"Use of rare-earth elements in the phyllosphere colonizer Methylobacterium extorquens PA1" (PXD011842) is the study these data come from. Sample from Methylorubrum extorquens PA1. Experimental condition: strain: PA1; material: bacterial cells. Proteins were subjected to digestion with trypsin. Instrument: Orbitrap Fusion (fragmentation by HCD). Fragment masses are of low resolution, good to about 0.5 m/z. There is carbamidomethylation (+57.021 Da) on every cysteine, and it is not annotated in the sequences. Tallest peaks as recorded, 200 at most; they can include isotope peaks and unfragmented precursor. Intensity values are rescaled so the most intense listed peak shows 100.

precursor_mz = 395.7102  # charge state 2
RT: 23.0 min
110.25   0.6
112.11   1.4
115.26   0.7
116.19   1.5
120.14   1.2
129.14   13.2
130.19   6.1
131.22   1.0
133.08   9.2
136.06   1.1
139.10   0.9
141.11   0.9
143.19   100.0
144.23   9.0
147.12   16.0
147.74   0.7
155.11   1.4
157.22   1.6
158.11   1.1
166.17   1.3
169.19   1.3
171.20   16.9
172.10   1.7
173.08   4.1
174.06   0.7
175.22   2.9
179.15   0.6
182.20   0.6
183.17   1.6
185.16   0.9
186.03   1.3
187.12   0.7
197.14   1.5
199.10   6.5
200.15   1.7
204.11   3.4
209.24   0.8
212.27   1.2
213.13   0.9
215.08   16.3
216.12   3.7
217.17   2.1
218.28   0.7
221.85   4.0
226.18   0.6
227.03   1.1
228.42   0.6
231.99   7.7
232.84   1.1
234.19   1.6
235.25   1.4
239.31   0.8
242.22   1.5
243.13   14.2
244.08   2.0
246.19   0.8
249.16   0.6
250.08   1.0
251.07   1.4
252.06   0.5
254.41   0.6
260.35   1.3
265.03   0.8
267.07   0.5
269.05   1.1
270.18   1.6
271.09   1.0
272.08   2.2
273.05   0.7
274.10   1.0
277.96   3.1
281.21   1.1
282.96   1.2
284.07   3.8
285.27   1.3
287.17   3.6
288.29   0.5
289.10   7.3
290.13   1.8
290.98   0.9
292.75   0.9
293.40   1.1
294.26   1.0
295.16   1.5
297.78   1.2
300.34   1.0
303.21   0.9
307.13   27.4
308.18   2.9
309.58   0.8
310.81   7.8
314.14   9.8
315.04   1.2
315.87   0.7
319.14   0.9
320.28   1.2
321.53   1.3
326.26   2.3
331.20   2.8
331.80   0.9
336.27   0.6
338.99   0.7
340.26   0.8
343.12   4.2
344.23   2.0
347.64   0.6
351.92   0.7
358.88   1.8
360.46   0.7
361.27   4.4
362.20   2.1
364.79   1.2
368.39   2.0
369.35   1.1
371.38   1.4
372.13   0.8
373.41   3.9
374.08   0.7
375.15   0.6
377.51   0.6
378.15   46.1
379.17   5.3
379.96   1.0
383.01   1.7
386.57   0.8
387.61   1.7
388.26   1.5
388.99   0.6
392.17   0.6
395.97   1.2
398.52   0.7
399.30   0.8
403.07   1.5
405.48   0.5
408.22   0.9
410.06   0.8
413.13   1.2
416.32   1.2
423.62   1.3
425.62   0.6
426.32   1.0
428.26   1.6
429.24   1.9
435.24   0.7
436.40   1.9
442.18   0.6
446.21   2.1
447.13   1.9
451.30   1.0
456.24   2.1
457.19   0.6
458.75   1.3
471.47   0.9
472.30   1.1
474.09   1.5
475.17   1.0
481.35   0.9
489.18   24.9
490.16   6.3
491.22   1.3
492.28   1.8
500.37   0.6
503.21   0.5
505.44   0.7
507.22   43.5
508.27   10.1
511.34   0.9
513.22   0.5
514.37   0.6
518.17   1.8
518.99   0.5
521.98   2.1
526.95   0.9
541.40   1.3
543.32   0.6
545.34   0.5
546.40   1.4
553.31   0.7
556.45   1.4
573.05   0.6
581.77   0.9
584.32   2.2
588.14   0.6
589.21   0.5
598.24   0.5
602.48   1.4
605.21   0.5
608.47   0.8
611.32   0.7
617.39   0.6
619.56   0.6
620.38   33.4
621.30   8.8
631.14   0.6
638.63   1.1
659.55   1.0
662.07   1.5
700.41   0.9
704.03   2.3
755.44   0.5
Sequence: GLIEACK
Probability: 0.98
Modifications: only the fixed ones | Calculated mass: 789.4055 Da | Precursor error: +0.5 ppm | Bond coverage: 5 of 6 | Protein match: Malate dehydrogenase (mdh, A9W386) | Residues: 307-313 | Organism: Methylorubrum extorquens | Observed mass: 789.406 Da | Residues whose order the peaks leave open: G1-L2
Marked peaks:
129.14  y1-18
143.19  a2
147.12  y1
171.20  b2
289.10  y2-18
307.13  y2
378.15  y3
379.17  y3 M+1
456.24  a5
489.18  y4-18
507.22  y4
508.27  y4 M+1
620.38  y5
621.30  y5 M+1